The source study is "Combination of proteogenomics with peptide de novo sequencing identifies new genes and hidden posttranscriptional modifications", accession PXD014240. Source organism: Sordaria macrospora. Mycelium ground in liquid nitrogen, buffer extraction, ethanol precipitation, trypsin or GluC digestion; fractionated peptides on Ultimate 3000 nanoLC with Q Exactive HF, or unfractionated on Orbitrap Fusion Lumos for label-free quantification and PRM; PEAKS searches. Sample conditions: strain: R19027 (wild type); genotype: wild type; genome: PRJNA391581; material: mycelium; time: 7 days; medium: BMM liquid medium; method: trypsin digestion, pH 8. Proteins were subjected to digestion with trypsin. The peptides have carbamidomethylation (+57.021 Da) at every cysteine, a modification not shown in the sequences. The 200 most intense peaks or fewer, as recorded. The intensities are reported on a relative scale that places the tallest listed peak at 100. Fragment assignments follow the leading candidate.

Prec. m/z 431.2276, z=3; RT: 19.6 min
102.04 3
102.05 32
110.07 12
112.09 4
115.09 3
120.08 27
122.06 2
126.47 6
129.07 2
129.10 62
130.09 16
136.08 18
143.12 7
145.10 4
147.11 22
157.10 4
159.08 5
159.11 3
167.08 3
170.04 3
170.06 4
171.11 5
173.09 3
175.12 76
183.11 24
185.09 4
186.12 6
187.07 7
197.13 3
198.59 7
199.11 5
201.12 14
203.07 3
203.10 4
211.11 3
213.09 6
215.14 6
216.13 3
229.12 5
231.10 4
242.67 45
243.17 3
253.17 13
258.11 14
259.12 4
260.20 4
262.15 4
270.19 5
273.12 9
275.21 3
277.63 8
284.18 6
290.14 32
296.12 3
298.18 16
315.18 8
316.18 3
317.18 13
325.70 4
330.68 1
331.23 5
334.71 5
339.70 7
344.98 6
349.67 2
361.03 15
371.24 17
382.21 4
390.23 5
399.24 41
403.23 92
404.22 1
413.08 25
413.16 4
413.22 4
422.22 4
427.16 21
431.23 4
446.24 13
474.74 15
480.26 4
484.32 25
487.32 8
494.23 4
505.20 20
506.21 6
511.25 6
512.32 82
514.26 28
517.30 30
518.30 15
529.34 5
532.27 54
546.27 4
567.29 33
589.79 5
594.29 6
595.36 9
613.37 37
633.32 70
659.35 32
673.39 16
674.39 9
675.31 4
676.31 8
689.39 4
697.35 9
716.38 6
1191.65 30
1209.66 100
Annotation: {"102.05": "E immonium", "112.09": "R-NH3 immonium", "175.12": "y1", "253.17": "b2-NH3", "270.19": "b2", "273.12": "y2-NH3", "290.14": "y2", "371.24": "a3", "382.21": "b3-NH3", "399.24": "b3", "403.23": "y3", "484.32": "a4", "512.32": "b4", "514.26": "y4-H2O", "532.27": "y4", "546.27": "REIM[+15.9949] internal", "595.36": "b5-CH4SO", "633.32": "y5", "659.35": "b5"}
Leading candidate: IREIM[+15.9949]TEIDR
Estimated confidence: almost certain
Elemental formula: C53H94N16O19S | Monoisotopic mass: 1290.6602 Da | Precursor error: +0.6 ppm | Intensity explained: 40% | Source protein: Uncharacterized protein (SMACR_06298, A0A8S9A2Y9) | Protein's organism: Sordaria macrospora | Residues whose order the peaks leave open: I1-R2